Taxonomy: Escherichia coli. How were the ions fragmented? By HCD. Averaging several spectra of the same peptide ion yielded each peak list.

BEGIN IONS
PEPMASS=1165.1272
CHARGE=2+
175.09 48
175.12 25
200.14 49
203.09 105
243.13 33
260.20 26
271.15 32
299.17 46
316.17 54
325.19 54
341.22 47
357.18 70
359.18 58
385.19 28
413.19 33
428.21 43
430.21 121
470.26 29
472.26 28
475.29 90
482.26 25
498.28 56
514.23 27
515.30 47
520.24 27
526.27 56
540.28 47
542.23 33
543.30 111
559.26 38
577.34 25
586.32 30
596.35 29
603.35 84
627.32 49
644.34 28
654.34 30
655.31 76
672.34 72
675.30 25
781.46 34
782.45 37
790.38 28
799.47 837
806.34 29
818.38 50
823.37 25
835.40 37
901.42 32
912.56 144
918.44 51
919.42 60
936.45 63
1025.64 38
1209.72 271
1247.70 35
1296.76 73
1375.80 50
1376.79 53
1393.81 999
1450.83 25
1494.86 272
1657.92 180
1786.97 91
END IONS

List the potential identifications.
AMLNLEYTPSPSLLPVQSQLK
Conf.: confident, 99%

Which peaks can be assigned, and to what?
175.09 a2, 203.09 b2, 243.13 int LE, 260.20 y2, 316.17 b3, 325.19 int PVQ, 341.22 int LNL, 357.18 int NLE, 359.18 int MLN, 413.19 b4-17, 430.21 b4, 470.26 int LNLE, 472.26 int MLNL, 475.29 y4, 482.26 int PSPSL, 515.30 a5, 520.24 int NLEY, 526.27 b5-17, 540.28 int PVQSQ, 543.30 b5, 586.32 y5-17, 603.35 y5, 644.34 a6, 655.31 b6-17, 672.34 b6, 781.46 y7-18, 782.45 y7-17, 799.47 y7, 818.38 b7-17, 835.40 b7, 912.56 y8, 918.44 b8-18, 919.42 b8-17, 936.45 b8, 1025.64 y9, 1209.72 y11, 1296.76 y12, 1375.80 y13-18, 1376.79 y13-17, 1393.81 y13, 1494.86 y14, 1657.92 y15, 1786.97 y16

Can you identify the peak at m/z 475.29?
What appears at m/z 475.29 is y4, namely the last 4 residues (SQLK), charge 1+.